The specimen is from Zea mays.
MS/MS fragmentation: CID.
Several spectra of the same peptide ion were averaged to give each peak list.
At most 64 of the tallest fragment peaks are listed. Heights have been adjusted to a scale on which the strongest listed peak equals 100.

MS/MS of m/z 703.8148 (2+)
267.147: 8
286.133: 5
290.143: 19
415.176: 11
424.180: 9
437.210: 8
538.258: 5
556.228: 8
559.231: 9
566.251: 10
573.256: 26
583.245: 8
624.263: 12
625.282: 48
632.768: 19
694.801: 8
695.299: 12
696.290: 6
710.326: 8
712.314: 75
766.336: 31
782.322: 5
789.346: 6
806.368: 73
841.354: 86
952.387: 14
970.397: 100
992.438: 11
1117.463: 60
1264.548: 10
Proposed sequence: AAFFEESGETYR (99%)
Elemental formula: C63H87N15O22; Matched intensity: 69%
Marked peaks: y5 at 625.282, y6 at 712.314, y7 at 841.354, y8 at 970.397, y9 at 1117.463, y9 2+ at 559.231, y10 2+ at 632.768, b3 at 290.143, b4 at 437.210, b5 at 566.251, b6 at 695.299, b7 at 782.322, y8-H2O at 952.387, a5 at 538.258, precursor-H2O 2+ at 694.801, internal-FFE at 424.180